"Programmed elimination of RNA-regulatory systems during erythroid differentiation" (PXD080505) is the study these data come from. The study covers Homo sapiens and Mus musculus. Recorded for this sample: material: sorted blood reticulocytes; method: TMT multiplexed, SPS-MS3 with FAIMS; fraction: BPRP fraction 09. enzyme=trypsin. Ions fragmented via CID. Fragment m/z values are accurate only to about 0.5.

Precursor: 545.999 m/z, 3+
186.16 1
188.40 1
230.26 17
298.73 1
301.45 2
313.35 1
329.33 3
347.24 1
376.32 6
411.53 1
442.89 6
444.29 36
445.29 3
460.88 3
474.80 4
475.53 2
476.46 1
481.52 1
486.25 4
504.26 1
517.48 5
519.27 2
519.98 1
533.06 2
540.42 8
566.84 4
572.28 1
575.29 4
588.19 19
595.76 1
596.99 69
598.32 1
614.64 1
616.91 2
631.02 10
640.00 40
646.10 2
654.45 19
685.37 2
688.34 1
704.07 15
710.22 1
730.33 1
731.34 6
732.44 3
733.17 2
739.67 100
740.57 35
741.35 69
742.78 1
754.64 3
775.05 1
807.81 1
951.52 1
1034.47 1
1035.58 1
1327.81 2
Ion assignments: no ion series assigned
Peptide: no reliable match